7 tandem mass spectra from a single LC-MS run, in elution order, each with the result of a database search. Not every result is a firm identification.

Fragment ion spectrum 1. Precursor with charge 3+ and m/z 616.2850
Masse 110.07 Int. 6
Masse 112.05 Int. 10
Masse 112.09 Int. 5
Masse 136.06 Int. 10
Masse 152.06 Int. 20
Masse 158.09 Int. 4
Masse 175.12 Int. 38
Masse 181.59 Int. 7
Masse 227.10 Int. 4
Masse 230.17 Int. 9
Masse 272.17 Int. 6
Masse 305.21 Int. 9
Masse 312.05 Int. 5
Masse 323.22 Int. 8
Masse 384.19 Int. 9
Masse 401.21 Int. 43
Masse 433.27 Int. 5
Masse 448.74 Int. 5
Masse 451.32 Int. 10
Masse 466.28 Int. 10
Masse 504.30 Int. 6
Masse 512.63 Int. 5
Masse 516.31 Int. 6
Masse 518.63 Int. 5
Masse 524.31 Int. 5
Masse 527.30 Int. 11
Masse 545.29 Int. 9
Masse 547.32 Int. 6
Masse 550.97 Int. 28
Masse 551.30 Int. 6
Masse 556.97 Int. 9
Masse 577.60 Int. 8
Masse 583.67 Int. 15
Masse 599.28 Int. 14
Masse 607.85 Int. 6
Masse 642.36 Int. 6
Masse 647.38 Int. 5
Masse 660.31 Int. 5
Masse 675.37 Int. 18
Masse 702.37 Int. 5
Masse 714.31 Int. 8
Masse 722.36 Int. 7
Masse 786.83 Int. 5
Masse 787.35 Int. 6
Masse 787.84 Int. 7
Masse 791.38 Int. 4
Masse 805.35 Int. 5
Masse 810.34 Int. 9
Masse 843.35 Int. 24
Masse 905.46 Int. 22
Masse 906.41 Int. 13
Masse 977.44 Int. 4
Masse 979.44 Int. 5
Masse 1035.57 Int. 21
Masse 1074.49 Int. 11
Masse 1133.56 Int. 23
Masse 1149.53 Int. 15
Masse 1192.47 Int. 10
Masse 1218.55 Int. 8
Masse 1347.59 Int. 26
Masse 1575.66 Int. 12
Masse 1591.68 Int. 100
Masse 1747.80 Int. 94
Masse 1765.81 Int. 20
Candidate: [TMTpro]-QGGQPADS[Phospho]PSHPER (confidence 98%)
Precursor error: +0.0 ppm; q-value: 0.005; Species: Mus musculus; Stretches of unproven order: P5-S8, P9-H11, P12-E13
Assignments: 110.07 [imm. H], 112.09 [imm. R-17], 158.09 [y(1)-17], 175.12 [y(1)], 305.21 [intact tag], 384.19 [y(3)-17], 401.21 [y(3)], 433.27 [b(1)], 547.32 [b(3)], 647.38 [a(4)], 675.37 [b(4)], 722.36 [y(6)], 791.38 [y(7)-98], 906.41 [y(8)-98], 977.44 [y(9)-98], 1074.49 [y(10)-98]

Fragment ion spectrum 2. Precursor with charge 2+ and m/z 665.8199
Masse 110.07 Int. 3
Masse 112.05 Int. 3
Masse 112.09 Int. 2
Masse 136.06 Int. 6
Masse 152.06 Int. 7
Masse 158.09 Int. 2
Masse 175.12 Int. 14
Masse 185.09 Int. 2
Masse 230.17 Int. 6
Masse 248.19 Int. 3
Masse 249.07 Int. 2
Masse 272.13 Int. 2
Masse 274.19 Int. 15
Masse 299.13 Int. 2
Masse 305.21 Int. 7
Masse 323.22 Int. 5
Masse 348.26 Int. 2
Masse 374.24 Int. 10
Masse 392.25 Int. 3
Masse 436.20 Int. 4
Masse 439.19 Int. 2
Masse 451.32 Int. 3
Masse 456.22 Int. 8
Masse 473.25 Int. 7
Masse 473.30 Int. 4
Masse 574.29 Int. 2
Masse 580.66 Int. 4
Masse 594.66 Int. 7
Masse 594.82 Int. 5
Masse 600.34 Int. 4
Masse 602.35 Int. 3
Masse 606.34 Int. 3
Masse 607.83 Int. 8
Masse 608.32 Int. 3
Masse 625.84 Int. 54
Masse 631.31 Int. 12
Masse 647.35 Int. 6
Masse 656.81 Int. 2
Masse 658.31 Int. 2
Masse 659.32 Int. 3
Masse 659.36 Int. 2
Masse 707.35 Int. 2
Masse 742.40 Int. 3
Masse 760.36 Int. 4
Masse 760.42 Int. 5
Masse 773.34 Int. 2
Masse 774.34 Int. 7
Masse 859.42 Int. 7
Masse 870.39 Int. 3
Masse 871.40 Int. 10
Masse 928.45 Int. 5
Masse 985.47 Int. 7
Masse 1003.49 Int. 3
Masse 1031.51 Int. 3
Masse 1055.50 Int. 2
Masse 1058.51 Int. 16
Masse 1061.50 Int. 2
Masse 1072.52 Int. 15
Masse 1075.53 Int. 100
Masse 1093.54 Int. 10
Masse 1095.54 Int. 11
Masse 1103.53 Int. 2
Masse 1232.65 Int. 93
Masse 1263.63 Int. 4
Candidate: [TMTpro]-S[Phospho]VEGTPSNR (confidence 90%)
Precursor error: +0.1 ppm; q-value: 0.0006; Species: Mus musculus; Stretches of unproven order: P6-N8
Assignments: 112.09 [imm. R-17], 158.09 [y(1)-17], 175.12 [y(1)], 272.13 [y(2)-17], 305.21 [intact tag], 456.22 [y(4)-17], 473.25 [y(4)], 473.30 [b(2)-98], 574.29 [y(5)], 602.35 [b(3)-98], 631.31 [y(6)], 656.81 [precursor-18(2+)], 659.36 [b(4)-98], 760.36 [y(7)], 760.42 [b(5)-98], 859.42 [y(8)]

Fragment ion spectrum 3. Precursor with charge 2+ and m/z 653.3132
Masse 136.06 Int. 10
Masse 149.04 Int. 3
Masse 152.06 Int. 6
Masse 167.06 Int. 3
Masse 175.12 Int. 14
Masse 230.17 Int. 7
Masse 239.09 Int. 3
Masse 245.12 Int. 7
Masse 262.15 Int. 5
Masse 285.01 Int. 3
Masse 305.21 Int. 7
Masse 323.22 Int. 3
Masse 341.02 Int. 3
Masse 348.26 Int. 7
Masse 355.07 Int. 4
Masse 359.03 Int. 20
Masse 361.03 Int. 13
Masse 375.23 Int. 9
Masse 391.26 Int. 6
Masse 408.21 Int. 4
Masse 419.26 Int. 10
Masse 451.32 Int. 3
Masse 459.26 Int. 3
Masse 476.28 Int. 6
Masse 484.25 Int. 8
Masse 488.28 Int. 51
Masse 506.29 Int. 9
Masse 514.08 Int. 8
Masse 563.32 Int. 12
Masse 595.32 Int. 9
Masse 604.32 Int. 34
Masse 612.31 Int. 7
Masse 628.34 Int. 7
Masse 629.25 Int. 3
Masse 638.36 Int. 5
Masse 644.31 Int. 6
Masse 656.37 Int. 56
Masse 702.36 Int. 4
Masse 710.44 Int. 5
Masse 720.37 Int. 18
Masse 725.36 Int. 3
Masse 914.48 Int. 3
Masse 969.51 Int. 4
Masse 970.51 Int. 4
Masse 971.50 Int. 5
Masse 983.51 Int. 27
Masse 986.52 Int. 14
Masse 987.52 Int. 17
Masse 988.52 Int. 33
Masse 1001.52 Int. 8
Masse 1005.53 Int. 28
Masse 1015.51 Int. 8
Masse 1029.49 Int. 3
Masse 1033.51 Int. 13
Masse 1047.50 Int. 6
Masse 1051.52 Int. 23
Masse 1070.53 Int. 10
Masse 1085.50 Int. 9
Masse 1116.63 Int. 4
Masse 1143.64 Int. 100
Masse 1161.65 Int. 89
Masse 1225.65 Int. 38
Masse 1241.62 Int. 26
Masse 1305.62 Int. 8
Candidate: [TMTpro]-NS[Phospho]PM[Oxidation]TISR (confidence 99%)
Precursor error: -0.2 ppm; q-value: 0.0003; Species: Mus musculus; Stretches of unproven order: P3-M4
Assignments: 175.12 [y(1)], 245.12 [y(2)-17], 262.15 [y(2)], 305.21 [intact tag], 375.23 [y(3)], 391.26 [a(1)], 419.26 [b(1)], 459.26 [y(4)-17], 476.28 [y(4)], 488.28 [b(2)-98], 604.32 [precursor-98(2+)], 644.31 [precursor-18(2+)], 656.37 [y(6)-64], 702.36 [y(6)-18], 720.37 [y(6)], 1305.62 [precursor]

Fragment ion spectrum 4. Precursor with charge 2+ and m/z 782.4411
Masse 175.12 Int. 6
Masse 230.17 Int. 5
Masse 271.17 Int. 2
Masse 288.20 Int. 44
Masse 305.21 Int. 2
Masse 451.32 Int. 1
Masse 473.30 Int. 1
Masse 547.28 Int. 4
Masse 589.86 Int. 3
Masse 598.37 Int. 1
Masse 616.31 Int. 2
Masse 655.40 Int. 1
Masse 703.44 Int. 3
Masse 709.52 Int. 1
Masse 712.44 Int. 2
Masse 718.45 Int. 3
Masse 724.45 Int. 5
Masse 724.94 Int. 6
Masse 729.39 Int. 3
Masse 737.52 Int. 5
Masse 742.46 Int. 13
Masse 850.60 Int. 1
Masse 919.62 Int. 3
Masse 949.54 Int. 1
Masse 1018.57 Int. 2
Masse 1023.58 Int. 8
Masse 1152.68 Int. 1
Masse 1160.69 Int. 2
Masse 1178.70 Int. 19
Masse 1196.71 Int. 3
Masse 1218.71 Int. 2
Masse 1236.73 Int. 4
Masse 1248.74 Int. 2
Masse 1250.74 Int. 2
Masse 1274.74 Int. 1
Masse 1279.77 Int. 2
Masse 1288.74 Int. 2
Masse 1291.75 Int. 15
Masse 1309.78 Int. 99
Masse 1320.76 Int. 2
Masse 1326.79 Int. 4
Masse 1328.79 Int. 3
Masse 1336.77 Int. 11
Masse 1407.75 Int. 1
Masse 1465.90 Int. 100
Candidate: [TMTpro]-K[TMTpro]LS[Phospho]SGDLR (confidence 98%)
Precursor error: -0.1 ppm; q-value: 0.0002; Species: Mus musculus; Stretches of unproven order: S4-D6
Assignments: 175.12 [y(1)], 271.17 [y(2)-17], 288.20 [y(2)], 305.21 [intact tag], 547.28 [y(5)], 589.86 [b(6)-98(2+)], 616.31 [y(6)-98], 709.52 [a(1)], 729.39 [y(7)-98], 737.52 [b(1)], 850.60 [b(2)], 919.62 [b(3)-98], 1178.70 [b(6)-98]

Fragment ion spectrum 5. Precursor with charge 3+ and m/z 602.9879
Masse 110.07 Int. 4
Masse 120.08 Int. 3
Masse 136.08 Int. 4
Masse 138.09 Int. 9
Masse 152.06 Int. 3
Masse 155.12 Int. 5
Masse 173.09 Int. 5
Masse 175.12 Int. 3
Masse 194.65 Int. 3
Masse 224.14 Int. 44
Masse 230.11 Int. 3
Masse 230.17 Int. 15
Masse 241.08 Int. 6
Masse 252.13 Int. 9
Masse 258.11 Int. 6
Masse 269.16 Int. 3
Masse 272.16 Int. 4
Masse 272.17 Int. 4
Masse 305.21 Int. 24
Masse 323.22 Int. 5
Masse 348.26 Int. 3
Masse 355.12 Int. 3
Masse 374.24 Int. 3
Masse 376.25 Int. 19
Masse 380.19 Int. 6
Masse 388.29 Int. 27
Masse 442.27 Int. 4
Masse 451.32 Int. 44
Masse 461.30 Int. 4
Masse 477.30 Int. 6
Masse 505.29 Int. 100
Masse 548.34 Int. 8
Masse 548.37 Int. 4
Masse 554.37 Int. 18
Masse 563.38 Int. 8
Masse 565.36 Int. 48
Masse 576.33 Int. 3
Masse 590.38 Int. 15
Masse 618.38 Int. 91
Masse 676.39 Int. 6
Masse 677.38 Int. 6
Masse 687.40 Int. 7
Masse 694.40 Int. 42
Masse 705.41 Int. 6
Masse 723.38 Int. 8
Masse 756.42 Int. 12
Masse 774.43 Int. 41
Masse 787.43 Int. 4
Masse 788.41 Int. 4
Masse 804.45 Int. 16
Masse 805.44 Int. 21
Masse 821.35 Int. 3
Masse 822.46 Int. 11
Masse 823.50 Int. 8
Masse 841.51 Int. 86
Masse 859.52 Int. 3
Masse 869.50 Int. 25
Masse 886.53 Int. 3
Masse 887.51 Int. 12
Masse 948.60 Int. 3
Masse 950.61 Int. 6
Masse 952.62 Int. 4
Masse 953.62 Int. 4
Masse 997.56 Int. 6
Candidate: [TMTpro]-AEISS[Phospho]IQENK[TMTpro] (confidence 95%)
Precursor error: -0.1 ppm; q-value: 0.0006; Species: Mus musculus; Stretches of unproven order: S5-I6
Assignments: 230.11 [internal QE-28], 258.11 [internal QE], 305.21 [intact tag], 348.26 [a(1)], 376.25 [b(1)], 451.32 [y(1)], 477.30 [a(2)], 505.29 [b(2)], 548.34 [y(2)-17], 565.36 [y(2)], 590.38 [a(3)], 618.38 [b(3)], 676.39 [y(3)-18], 677.38 [y(3)-17], 687.40 [b(4)-18], 694.40 [y(3)], 705.41 [b(4)], 774.43 [b(5)-98], 804.45 [y(4)-18], 805.44 [y(4)-17], 822.46 [y(4)], 887.51 [b(6)-98]

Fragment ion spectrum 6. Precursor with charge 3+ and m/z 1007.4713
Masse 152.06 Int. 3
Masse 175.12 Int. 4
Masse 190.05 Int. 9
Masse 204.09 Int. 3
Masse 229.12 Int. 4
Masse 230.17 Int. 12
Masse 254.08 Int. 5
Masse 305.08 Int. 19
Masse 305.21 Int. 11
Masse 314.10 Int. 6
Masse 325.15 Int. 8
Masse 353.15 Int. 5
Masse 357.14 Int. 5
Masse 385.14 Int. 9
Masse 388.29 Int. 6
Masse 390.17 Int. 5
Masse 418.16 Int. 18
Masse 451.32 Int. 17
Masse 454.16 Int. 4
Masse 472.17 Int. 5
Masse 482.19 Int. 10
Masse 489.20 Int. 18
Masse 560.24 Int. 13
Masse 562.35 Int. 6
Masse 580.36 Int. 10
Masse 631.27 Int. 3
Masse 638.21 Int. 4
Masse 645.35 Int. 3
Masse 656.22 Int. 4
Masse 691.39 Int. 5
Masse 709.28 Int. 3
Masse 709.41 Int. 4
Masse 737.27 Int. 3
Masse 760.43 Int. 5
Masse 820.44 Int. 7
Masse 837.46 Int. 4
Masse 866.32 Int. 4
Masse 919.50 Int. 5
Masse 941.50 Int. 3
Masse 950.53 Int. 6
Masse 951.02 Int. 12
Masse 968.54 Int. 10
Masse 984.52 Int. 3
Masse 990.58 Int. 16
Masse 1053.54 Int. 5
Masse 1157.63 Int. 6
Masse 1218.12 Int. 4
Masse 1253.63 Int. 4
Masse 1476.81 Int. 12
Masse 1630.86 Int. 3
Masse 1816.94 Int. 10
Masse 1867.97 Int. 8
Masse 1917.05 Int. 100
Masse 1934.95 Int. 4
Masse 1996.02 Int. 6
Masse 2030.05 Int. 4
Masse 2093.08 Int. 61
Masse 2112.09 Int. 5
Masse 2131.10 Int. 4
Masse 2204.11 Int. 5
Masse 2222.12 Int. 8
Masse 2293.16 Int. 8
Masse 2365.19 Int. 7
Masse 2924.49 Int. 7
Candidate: [Acetyl]-M[Oxidation]DLAAAAEPGAGS[Phospho]QHPEVRDEVAEK[TMTpro] (confidence 90%)
Precursor error: +0.1 ppm; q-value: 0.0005; Species: Mus musculus; Stretches of unproven order: A7-A23
Assignments: 190.05 [b(1)], 305.08 [b(2)], 305.21 [intact tag], 390.17 [a(3)], 418.16 [b(3)], 451.32 [y(1)], 489.20 [b(4)], 560.24 [b(5)], 562.35 [y(2)-18], 580.36 [y(2)], 631.27 [b(6)]

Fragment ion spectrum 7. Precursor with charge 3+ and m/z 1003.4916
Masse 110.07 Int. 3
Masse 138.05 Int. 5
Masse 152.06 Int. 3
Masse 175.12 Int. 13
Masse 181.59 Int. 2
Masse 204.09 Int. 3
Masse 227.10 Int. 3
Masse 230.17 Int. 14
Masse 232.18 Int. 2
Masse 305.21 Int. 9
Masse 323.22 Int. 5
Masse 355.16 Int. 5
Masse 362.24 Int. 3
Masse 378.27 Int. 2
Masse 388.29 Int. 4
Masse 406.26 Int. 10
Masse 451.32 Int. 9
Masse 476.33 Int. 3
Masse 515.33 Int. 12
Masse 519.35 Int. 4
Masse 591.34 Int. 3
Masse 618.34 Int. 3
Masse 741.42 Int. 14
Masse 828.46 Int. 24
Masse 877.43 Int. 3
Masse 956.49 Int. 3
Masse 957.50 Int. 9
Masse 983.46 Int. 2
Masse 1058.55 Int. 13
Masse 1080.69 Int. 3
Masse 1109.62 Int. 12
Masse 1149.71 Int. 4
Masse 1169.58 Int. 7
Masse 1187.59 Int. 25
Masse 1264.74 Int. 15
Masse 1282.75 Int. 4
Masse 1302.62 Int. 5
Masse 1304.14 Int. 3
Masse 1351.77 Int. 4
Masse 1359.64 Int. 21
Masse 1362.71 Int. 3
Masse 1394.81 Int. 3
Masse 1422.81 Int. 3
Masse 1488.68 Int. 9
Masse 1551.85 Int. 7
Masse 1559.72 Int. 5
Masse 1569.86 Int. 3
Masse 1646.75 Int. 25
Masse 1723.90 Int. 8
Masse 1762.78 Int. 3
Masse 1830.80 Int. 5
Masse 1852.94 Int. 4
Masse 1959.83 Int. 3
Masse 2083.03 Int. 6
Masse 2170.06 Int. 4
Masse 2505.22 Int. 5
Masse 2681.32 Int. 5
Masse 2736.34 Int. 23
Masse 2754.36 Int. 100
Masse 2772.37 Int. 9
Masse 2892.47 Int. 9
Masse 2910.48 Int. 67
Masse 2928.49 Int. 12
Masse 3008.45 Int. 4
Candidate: [TMTpro]-TLK[TMTpro]ES[Phospho]DSAEGDETESPEQLVR (confidence 70%); else [TMTpro]-TLK[TMTpro]ESDS[Phospho]AEGDETESPEQLVR (confidence 30%)
The site of the modification is ambiguous.
Assignments (top candidate): 175.12 [y(1)], 227.10 [internal PE], 305.21 [intact tag], 355.16 [internal PEQ], 378.27 [a(1)], 406.26 [b(1)], 476.33 [b(3)(2+)], 515.33 [y(4)], 519.35 [b(2)], 741.42 [y(6)], 828.46 [y(7)], 957.50 [y(8)], 1058.55 [y(9)], 1080.69 [b(4)], 1149.71 [b(5)-98], 1169.58 [y(10)-18], 1187.59 [y(10)], 1264.74 [b(6)-98], 1302.62 [y(11)], 1351.77 [b(7)-98], 1359.64 [y(12)], 1362.71 [b(6)], 1422.81 [b(8)-98], 1488.68 [y(13)], 1551.85 [b(9)-98], 1559.72 [y(14)], 1646.75 [y(15)], 1723.90 [b(11)-98], 1830.80 [y(17)-98], 1852.94 [b(12)-98], 1959.83 [y(18)-98], 2083.03 [b(14)-98], 2170.06 [b(15)-98], 2505.22 [y(20)-98], 3008.45 [precursor]

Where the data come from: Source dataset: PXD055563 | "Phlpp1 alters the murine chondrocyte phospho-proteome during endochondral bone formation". Biological source: Mus musculus. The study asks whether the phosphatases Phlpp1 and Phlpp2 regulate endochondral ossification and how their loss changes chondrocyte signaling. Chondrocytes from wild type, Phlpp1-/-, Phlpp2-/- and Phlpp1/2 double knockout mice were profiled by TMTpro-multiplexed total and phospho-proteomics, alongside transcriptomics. Conditions of this sample: material: chondrocytes; extract: phosphopeptide enriched (Fe-NTA); fraction: 03. Proteins were digested with trypsin. Recorded on Orbitrap Fusion Lumos.